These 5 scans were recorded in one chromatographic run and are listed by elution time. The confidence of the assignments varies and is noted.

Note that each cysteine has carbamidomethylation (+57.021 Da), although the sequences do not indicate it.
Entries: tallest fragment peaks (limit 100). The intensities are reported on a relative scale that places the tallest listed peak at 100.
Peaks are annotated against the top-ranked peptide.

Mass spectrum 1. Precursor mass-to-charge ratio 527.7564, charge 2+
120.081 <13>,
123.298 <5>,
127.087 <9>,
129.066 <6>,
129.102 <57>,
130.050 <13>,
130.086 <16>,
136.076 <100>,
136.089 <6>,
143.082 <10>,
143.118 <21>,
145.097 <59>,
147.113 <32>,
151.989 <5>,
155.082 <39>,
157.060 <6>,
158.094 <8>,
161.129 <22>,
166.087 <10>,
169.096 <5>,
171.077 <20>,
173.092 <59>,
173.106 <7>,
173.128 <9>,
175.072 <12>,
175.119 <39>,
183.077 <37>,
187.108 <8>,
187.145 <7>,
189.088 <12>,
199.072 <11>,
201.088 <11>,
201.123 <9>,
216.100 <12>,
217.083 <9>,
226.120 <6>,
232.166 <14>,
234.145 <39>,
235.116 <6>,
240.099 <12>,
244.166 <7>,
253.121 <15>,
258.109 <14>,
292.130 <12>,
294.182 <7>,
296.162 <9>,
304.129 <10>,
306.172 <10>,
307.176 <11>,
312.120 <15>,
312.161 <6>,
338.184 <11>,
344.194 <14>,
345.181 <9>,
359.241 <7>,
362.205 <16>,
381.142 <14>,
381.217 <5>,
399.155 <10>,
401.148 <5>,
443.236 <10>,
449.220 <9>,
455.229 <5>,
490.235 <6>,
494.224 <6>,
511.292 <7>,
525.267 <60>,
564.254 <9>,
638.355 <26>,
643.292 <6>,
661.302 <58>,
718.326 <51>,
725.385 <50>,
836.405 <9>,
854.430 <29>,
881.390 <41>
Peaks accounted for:
147.11 y1
234.15 y2
362.21 y3
525.27 y4
638.36 y5
725.39 y6
854.43 y7
201.09 b2
129.10 y1-H2O
130.09 y1-NH3
344.19 y3-H2O
345.18 y3-NH3
183.08 b2-H2O
312.12 b3-H2O
399.16 b4-H2O
173.09 a2
136.08 imm Y
Rank 1: EAESLYQSK (99%)
Neutral mass: 1053.498 Da
Specificity: one end was not made by the enzyme
Order not fixed by the main ion series: E1-A2

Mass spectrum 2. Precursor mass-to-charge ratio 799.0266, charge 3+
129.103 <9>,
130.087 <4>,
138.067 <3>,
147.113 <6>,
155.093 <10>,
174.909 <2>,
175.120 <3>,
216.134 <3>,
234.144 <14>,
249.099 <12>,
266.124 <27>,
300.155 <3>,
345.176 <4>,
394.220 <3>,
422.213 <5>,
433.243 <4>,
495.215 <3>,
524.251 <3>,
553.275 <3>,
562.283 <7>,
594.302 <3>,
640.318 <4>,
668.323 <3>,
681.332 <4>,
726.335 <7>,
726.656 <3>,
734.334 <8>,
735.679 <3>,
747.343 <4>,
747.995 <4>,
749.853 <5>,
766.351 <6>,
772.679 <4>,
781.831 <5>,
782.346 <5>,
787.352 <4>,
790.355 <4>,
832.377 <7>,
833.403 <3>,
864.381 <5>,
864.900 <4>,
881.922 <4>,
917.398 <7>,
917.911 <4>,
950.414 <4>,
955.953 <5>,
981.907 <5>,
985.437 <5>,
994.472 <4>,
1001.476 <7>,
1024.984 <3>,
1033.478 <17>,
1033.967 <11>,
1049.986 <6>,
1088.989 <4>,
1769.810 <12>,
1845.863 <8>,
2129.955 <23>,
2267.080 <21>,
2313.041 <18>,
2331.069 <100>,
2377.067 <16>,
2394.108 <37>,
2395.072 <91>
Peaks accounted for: no assignments
Rank 1: unknown
Neutral mass: 2394.058 Da

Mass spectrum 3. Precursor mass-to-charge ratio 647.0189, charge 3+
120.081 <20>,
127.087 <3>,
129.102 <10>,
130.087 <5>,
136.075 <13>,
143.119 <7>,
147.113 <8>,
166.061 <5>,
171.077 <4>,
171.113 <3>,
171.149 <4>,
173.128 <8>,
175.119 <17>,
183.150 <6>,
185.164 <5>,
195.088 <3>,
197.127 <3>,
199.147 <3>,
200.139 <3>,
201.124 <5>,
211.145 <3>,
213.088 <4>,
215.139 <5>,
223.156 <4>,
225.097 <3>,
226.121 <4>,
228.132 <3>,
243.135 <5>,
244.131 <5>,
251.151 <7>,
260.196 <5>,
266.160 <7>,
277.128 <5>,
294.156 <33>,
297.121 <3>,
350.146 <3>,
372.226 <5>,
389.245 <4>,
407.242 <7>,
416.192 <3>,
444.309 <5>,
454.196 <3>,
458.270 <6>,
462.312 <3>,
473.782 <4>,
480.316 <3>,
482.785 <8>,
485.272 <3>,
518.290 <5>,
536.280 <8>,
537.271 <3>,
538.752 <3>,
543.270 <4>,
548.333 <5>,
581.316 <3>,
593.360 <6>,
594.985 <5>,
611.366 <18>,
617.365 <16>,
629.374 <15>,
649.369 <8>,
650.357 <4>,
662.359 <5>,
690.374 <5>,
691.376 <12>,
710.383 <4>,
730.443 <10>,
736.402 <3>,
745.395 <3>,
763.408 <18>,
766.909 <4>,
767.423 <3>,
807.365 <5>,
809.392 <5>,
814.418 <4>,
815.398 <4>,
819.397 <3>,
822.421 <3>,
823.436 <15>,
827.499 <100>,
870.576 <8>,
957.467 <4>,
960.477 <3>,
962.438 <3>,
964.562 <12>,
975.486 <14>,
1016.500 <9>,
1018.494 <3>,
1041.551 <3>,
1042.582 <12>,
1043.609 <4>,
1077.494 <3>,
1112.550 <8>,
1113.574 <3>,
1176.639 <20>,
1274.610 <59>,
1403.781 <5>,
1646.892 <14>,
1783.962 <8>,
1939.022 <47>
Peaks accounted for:
175.12 y1
389.25 y3
518.29 y4
617.37 y5
730.44 y6
827.50 y7
964.56 y8
482.79 y8^2
1176.64 y10
1403.78 y12
766.91 y13^2
823.44 y14^2
594.99 y15^3
294.16 b2
407.24 b3
536.28 b4
649.37 b5
763.41 b6
975.49 b8
1112.55 b9
372.23 y3-NH3
473.78 y8-H2O^2
277.13 b2-NH3
745.40 b6-H2O
957.47 b8-H2O
129.10 a1
266.16 a2
183.15 internal PI-CO
197.13 internal TL-H2O
200.14 internal IN-CO
211.15 internal PI
213.09 internal PD
215.14 internal TL
223.16 internal HL-CO
228.13 internal IN
243.14 internal LE
251.15 internal HL
350.15 internal PDH
Rank 1: K[Formyl]HLEINPDHPIVETLR (90%)
Neutral mass: 1938.035 Da
Order not fixed by the main ion series: P7-D8, T14-L15

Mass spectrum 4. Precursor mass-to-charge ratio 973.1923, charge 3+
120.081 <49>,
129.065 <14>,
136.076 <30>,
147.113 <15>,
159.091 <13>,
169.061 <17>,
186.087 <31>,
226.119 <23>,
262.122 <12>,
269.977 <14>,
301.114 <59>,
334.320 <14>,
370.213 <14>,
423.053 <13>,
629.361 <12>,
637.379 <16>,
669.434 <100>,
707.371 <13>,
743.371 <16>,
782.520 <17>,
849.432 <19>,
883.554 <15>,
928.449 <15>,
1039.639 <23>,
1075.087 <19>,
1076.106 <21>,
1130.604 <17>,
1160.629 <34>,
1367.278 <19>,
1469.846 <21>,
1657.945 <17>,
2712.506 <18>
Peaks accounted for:
147.11 y1
669.43 y6
782.52 y7
883.55 y8
1039.64 y9
1469.85 y13
1075.09 y20^2
186.09 b2
301.11 b3
169.06 b2-NH3
129.07 internal AG
226.12 internal PQ
Rank 1: GQDLGQAVLDAGHSVSTLEK[Formyl]TLPQLLAK (40%)
Neutral mass: 2916.555 Da

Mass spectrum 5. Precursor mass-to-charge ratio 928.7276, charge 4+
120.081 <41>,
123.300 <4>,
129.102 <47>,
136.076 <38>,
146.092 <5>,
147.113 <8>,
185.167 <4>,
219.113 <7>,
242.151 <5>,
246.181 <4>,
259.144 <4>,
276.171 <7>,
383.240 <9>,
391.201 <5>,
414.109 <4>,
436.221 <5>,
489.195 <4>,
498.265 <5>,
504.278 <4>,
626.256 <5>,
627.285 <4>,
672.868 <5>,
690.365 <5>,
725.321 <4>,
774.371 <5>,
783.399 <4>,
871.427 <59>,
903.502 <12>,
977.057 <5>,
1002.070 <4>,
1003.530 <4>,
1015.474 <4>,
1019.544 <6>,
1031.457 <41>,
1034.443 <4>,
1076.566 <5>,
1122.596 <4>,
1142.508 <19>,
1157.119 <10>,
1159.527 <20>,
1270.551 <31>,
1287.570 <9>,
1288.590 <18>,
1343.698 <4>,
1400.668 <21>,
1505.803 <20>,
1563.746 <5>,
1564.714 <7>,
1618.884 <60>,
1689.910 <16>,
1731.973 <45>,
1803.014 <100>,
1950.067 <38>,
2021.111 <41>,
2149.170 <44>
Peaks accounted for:
147.11 y1
246.18 y2
383.24 y3
498.27 y4
774.37 y6
871.43 y7
436.22 y7^2
1031.46 y8
1159.53 y9
1287.57 y10
1400.67 y11
1563.75 y12
276.17 b2
391.20 b3
504.28 b4
1505.80 b13
1618.88 b14
1731.97 b15
1803.01 b16
1950.07 b17
2021.11 b18
2149.17 b19
129.10 y1-H2O
1142.51 y9-NH3
1270.55 y10-NH3
259.14 b2-NH3
1002.07 b18-H2O^2
219.11 internal AF
242.15 internal LQ
489.20 internal PFED
626.26 internal PFEDH
725.32 internal PFEDHV
120.08 imm F
136.08 imm Y
Rank 1: FKDLGEENFK[Methyl]ALVLIAFAQYLQQCPFEDHVK (55%); or FKDLGE[Methyl]ENFKALVLIAFAQYLQQCPFEDHVK (15%); or FKDLGEE[Methyl]NFKALVLIAFAQYLQQCPFEDHVK (15%)
Neutral mass: 3710.881 Da

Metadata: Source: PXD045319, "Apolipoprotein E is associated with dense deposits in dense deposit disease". The sample derives from Homo sapiens. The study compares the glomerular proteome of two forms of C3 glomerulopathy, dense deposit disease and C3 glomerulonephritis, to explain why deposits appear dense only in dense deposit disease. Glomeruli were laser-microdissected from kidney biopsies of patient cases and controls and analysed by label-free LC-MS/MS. Experimental condition: material: laser-microdissected glomeruli (FFPE kidney biopsy). Proteins were proteolysed with trypsin.